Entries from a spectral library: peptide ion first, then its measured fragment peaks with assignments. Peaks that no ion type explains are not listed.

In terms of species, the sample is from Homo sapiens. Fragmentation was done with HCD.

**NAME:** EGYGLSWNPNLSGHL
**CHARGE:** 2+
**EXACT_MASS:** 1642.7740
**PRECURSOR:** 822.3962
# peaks
110.072|69 (immonium H)
136.076|506 (immonium Y)
159.076|41 (a2)
159.091|66 (immonium W)
187.072|48 (b2)
195.088|36 (int. GH)
258.143|49 (int. GLS)
269.160|87 (y2)
332.124|129 (b3-H2O)
389.144|261 (b4-H2O)
407.156|68 (b4)
413.214|225 (y4)
502.230|52 (b5-H2O)
526.305|78 (y5)
589.263|76 (b6-H2O)
606.303|157 (int. PNLSGH)
737.395|1000 (y7)
834.420|46 (y8-NH3)
851.433|382 (y8)
1037.503|271 (y9)
1124.555|519 (y10)
1237.633|83 (y11)
1294.674|123 (y12)
Confidence in the match: 0.99

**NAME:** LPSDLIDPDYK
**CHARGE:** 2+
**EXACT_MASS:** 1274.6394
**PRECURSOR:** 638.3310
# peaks
129.103|142 (y1-H2O)
130.087|55 (y1-NH3)
136.076|236 (immonium Y)
147.114|98 (y1)
183.150|256 (a2)
211.146|239 (b2)
300.121|248 (int. PSD)
310.178|657 (y2)
413.205|387 (b4)
522.259|1000 (y4)
526.290|93 (b5)
581.790|299 (y10++)
641.321|259 (int. PSDLID)
750.373|420 (y6)
754.408|91 (b7)
863.451|90 (y7)
978.485|120 (y8)
1065.518|546 (y9)
1162.566|248 (y10)
Confidence in the match: 0.99

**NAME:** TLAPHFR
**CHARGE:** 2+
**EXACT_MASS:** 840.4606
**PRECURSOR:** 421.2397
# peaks
110.073|72 (immonium H)
120.082|22 (immonium F)
175.120|148 (y1)
187.145|1000 (a2)
197.129|26 (b2-H2O)
215.140|501 (b2)
235.120|118 (int. PH)
278.654|407 (y4++)
285.136|23 (int. HF)
286.178|51 (b3)
305.160|14 (y2-NH3)
314.173|129 (y5++)
322.188|103 (y2)
370.716|15 (y6++)
442.223|43 (y3-NH3)
459.246|125 (y3)
539.277|54 (y4-NH3)
556.301|734 (y4)
627.339|652 (y5)
740.426|26 (y6)
Confidence in the match: 0.99

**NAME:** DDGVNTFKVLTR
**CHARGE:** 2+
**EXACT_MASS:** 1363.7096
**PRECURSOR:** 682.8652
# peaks
120.081|109 (immonium F)
129.103|300 (int. GV-CO)
157.097|49 (int. GV)
175.119|556 (y1)
187.145|116 (int. LT-CO)
203.067|88 (a2)
215.140|106 (int. LT)
216.099|147 (int. NT)
231.062|306 (b2)
276.169|105 (y2)
288.084|739 (b3)
359.157|157 (a4)
387.149|83 (b4)
389.252|488 (y3)
480.786|113 (y8-H2O++)
488.322|432 (y4)
489.794|266 (y8++)
539.327|104 (y9++)
567.837|465 (y10++)
584.227|84 (b6-H2O)
616.415|451 (y5)
625.353|131 (y11++)
763.486|569 (y6)
864.534|468 (y7)
961.545|290 (y8-NH3)
978.573|1000 (y8)
Confidence in the match: 0.99